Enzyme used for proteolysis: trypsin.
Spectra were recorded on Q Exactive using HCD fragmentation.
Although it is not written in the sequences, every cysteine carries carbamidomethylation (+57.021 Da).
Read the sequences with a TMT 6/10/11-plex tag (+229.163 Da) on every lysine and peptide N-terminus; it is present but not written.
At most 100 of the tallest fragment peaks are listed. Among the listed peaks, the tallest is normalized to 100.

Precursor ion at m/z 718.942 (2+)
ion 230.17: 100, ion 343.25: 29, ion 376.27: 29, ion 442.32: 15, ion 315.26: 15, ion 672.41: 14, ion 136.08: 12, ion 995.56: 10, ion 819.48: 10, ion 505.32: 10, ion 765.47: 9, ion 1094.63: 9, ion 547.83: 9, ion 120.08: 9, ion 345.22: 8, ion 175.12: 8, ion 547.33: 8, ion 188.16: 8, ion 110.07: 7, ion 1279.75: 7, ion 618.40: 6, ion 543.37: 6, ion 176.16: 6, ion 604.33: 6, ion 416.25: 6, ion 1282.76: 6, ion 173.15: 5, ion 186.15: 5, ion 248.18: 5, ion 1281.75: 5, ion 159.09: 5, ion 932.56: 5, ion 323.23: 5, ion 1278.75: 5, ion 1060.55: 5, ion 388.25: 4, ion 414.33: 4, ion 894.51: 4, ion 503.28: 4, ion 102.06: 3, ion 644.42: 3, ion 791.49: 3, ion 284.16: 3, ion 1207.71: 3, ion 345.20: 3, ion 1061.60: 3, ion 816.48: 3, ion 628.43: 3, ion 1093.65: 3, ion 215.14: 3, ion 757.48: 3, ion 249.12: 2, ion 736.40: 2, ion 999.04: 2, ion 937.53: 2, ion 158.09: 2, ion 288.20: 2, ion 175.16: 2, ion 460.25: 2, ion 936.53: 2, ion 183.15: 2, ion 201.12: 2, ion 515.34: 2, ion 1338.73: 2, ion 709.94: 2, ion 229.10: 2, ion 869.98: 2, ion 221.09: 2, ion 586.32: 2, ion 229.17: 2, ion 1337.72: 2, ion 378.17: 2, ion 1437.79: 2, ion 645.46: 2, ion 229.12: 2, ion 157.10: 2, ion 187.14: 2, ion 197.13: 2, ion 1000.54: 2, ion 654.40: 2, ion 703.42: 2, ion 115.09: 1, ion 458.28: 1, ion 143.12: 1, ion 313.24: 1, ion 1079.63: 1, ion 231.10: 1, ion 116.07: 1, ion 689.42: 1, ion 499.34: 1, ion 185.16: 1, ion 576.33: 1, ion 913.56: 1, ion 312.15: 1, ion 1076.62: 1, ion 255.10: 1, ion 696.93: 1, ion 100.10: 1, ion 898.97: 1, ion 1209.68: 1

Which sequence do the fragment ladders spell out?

The uncharged mass of the precursor at m/z 718.942 (2+) is 1435.869 Da.

The y-ion series, read from the C-terminus, with a start of 19.018 (water plus a proton):
y1 376.27: +357.25 = K(+229.16)
y2 505.32: +129.05 = E
y3 618.40: +113.08 = L/I
y4 765.47: +147.07 = F
y5 894.51: +129.04 = E
y6 995.56: +101.05 = T
y7 1094.63: +99.07 = V
Delta (MH+ - last y): 342.25 = L/I with the terminal +229.16

b series, reading in from the N-terminus, initial value a proton (1.007):
b1 343.25: +342.24 = L/I with the terminal +229.16
b2 442.32: +99.07 = V
b3 543.37: +101.05 = T
b4 672.41: +129.04 = E
b5 819.48: +147.07 = F
b6 932.56: +113.08 = L/I
b7 1061.60: +129.04 = E
From the last b ion up to MH+ less water: 357.27 = K(+229.16)

The sequence assigned to this spectrum is LVTEFLEK, and its computed mass is 1435.869 Da. Caveat: nothing in these steps tells L from I.

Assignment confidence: 99%
Interpreted peaks:
376.27  y1
505.32  y2
618.40  y3
765.47  y4
894.51  y5
995.56  y6
1094.63  y7
343.25  b1
442.32  b2
543.37  b3
672.41  b4
819.48  b5
932.56  b6
1061.60  b7
1076.62  y7-H2O
654.40  b4-H2O
315.26  a1
414.33  a2
644.42  a4
791.49  a5
709.94  precursor-H2O 2+
378.17  internal TEF
102.06  immonium E
120.08  immonium F
230.17  cleaved tag